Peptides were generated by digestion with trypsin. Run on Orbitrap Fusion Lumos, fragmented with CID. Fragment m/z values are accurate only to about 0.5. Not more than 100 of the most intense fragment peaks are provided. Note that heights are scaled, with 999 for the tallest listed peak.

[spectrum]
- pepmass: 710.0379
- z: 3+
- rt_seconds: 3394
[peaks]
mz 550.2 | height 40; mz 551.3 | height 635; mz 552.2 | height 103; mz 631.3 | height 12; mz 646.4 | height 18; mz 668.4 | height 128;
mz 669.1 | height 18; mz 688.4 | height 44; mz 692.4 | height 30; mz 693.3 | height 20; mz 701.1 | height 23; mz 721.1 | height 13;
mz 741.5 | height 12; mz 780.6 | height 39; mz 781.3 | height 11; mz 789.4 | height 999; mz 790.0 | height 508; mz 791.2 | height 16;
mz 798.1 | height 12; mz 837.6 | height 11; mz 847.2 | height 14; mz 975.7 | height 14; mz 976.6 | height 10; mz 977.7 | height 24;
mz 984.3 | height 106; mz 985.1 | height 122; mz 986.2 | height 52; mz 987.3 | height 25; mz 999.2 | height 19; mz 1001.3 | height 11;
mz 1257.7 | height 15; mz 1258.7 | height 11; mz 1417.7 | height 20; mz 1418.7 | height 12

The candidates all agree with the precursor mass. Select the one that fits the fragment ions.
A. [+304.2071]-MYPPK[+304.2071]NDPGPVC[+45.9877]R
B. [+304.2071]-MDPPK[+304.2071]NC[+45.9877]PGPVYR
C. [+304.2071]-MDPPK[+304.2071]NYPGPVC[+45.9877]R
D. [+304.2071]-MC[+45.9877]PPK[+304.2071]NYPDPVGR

Candidate B. b and y ions that find a matching peak: 4 for A, 10 for B, 7 for C and 2 for D.

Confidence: secure, 98%
Fragment assignments:
688.4 y6
692.4 y9++
789.4 y11++
551.3 b2
977.7 b12++
780.6 y11-H2O++
552.2 b2 13C